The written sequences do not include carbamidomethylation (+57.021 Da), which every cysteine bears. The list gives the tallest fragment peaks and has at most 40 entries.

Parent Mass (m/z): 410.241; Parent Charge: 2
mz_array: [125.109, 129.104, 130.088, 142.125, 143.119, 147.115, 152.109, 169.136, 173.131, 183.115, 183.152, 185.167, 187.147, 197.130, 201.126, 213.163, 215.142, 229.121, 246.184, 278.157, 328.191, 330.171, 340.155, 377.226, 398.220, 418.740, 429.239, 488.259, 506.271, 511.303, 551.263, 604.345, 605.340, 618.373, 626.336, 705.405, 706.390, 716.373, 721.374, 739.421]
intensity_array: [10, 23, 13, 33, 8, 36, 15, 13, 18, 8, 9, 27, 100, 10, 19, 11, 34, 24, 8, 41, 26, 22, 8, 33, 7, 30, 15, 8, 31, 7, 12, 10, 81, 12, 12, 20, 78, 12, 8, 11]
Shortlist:
1) LTVEVMK (99%)
PTMs: none | Bond coverage: 6 of 6 | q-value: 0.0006 | Order not fixed by the main ion series: none
Peaks accounted for: [(129.10, "y1-H2O"), (130.09, "y1-NH3"), (147.12, "y1"), (173.13, "internal-TV-CO"), (183.12, "internal-TV-H2O"), (187.15, "a2"), (197.13, "b2-H2O"), (201.13, "internal-TV"), (215.14, "b2"), (229.12, "internal-VE"), (278.16, "y2"), (328.19, "internal-VEV"), (330.17, "internal-TVE"), (377.23, "y3"), (429.24, "internal-TVEV"), (488.26, "y4-H2O"), (506.27, "y4"), (605.34, "y5"), (706.39, "y6")]

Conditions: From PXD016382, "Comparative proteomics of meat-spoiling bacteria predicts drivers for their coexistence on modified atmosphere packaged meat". Recorded for this sample: material: bacterial cells; medium: meat simulation medium; time: exponential growth phase. Protease: trypsin. The measurements used Q Exactive HF-X as the mass spectrometer and HCD for fragmentation.